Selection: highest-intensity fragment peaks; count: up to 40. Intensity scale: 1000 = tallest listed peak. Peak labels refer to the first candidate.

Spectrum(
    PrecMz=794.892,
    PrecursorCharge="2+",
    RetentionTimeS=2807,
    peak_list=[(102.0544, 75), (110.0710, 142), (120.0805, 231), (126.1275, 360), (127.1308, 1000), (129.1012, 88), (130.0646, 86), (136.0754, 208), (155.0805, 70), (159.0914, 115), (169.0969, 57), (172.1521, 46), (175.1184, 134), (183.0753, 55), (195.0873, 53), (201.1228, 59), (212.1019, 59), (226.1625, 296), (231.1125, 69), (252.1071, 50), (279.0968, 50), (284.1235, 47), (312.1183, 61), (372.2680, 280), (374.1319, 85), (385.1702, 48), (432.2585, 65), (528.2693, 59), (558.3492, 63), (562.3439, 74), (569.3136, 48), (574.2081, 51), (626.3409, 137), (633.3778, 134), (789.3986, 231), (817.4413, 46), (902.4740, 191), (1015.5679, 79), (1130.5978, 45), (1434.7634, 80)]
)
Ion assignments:
175.1184 y1
432.2585 y4
569.3136 y5
626.3409 y6
789.3986 y7
902.4740 y8
1015.5679 y9
1130.5978 y10
183.0753 b2
312.1183 b3
574.2081 b5
155.0805 a2
284.1235 a3
252.1071 internal-GHG
102.0544 Imm-E
110.0710 Imm-H
120.0805 Imm-F
136.0754 Imm-Y
What it could be: {"[Gln->pyro-Glu]-QAEFDILYGHGISR": "99%"}
Protein match: Protein RecA (recA, A0AA45LC97)
Location: 259-272
Observed mass: 1587.769 Da
Order taken from the database: Q1-A2, G11-S13

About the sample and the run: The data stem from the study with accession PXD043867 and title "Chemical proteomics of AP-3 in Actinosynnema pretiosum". The sample was sourced from Actinosynnema pretiosum. Sample conditions: strain: ATCC 31280; material: mycelium cell lysate; genotype: wild type; extract: photoaffinity probe pull-down, streptavidin enrichment; tmt mix: dead-YNE control probe (126) and QG-YNE AP-3 probe (127). Proteins were cut into peptides with trypsin. MS2 spectra: HCD, acquired on Orbitrap Fusion Lumos.